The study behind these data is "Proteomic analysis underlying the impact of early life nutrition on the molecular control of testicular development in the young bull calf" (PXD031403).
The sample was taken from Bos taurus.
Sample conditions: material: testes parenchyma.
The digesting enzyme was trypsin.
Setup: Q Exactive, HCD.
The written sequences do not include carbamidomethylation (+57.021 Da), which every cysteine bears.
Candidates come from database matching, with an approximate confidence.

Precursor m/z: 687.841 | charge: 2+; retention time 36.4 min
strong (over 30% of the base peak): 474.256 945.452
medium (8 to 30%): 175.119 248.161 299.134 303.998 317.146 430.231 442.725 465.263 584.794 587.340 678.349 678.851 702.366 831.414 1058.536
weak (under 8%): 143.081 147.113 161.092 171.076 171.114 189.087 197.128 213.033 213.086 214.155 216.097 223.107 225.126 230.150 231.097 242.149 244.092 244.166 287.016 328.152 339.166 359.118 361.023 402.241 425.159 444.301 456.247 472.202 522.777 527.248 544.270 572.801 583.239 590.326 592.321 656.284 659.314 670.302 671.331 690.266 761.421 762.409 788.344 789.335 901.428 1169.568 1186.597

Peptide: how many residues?
12 residues in total.

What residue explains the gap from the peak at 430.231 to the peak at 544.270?
The distance between the peaks is 114.039, which fits the residue mass of asparagine (N), 114.043.

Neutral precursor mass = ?
First m/z − 1.00728, then × 2: 1373.667 Da.

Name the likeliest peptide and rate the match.
  TSQINEDIPETK	0.99

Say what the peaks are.
147.11  y1
248.16  y2
474.26  y4
587.34  y5
702.37  y6
831.41  y7
945.45  y8
1058.54  y9
1186.60  y10
189.09  b2
317.15  b3
430.23  b4
544.27  b5
788.34  b7
901.43  b8
230.15  y2-H2O
456.25  y4-H2O
1169.57  y10-NH3
584.79  y10-H2O++
171.08  b2-H2O
299.13  b3-H2O
527.25  b5-NH3
656.28  b6-NH3
161.09  a2
213.09  int. ET-H2O
214.16  int. QI-CO
216.10  int. SQ
231.10  int. ET
242.15  int. QI
244.09  int. NE
328.15  int. PET
359.12  int. NED
472.20  int. INED

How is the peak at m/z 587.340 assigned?
Identity of m/z 587.340: y5 - the last 5 residues (IPETK), charge 1+.

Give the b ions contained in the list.
b2, b3, b4, b5, b7 and b8.

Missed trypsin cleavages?
No missed cleavages.